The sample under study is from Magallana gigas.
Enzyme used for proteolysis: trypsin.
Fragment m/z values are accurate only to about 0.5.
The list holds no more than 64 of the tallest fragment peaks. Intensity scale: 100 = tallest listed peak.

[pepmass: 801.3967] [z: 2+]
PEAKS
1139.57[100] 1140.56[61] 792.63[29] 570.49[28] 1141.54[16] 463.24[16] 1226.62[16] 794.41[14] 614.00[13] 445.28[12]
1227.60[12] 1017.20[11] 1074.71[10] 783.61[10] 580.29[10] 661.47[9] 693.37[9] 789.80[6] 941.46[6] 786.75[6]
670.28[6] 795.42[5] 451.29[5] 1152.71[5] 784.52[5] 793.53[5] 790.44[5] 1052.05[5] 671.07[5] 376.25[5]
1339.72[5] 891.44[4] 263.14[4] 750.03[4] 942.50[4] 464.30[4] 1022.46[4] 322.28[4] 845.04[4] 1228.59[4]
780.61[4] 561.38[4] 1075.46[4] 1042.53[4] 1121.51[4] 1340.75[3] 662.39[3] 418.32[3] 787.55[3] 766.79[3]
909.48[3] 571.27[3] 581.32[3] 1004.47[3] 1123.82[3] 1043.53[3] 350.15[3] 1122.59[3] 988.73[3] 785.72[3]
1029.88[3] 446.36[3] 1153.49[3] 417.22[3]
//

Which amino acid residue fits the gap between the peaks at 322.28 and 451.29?
Gap: 129.01 | Match: glutamate (E) | Residue mass: 129.04

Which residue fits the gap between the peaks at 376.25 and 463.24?
The observed gap, 86.99, agrees with the residue mass of serine (S), 87.03.

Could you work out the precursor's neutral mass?
1600.779 Da, found by subtracting 1.00728 from the m/z and multiplying the difference by 2.

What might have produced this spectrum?
FDLSPTFTIEEFR (confidence 99%)

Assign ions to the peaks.
* 322.28 = y_2 +FR
* 451.29 = y_3 +E
* 580.29 = y_4 +E
* 693.37 = y_5 +I
* 794.41 = y_6 +T
* 941.46 = y_7 +F
* 1042.53 = y_8 +T
* 1139.57 = y_9 +P
* 570.49 = y_9^2+
* 1226.62 = y_10 +S
* 614.00 = y_10^2+
* 1339.72 = y_11 +L
* 263.14 = b_2 +FD
* 376.25 = b_3 +L
* 463.24 = b_4 +S
* 909.48 = b_8
* 1022.46 = b_9 +I
* 1121.51 = y_9-H2O
* 445.28 = b_4-H2O
* 790.44 = b_7-H2O
* 891.44 = b_8-H2O
* 1004.47 = b_9-H2O
* 661.47 = b_6 or y_11-H2O^2+
* 792.63 = precursor-H2O^2+
* 446.36 = b_4-H2O M+1
* 464.30 = b_4 M+1
* 581.32 = y_4 M+1
* 795.42 = y_6 M+1
* 942.50 = y_7 M+1
* 1043.53 = y_8 M+1
* 1140.56 = y_9 M+1
* 1227.60 = y_10 M+1
* 1340.75 = y_11 M+1

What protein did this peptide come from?
Glycylpeptide N-tetradecanoyltransferase (CGI_10022615, K1R455), residues 399 to 411 (shared; other genes: 6).

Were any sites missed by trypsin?
None present.